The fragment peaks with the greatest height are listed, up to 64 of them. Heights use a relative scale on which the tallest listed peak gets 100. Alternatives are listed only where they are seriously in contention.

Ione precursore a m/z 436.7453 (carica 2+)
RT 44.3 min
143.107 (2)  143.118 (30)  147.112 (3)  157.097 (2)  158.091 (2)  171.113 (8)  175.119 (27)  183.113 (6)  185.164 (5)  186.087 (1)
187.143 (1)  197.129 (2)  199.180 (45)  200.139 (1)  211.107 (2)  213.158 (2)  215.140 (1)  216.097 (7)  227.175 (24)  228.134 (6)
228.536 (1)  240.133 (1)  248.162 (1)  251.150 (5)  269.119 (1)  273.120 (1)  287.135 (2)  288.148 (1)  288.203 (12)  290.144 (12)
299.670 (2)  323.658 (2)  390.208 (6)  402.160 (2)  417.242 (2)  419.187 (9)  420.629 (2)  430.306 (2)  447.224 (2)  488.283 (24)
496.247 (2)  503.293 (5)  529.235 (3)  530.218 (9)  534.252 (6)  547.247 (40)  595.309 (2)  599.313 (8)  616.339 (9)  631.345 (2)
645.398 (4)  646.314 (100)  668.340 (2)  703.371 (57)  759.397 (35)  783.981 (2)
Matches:
1) ILVQEDR 99%
Modified residues: none | Precursor error: -0.3 ppm | Intensity explained: 59% | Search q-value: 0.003 | Neutral mass: 871.476 Da | Stretches of unproven order: none
Annotation:
158.091	y(1)-17
175.119	y(1)
185.164	int. LV-28
199.180	a(2)
200.139	int. VQ-28
213.158	int. LV
227.175	b(2)
228.134	int. VQ
273.120	y(2)-17
290.144	y(2)
323.658	y(5)^2
402.160	y(3)-17
419.187	y(3)
529.235	y(4)-18
530.218	y(4)-17
547.247	y(4)
646.314	y(5)
759.397	y(6)

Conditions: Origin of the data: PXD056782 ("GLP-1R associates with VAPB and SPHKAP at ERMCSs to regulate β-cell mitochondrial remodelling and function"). organism=Rattus norvegicus. Recorded for this sample: material: beta cell line (insulinoma cells); extract: anti-FLAG co-immunoprecipitate, on-bead tryptic digest. The digesting enzyme was trypsin. Instrument: Q Exactive, HCD.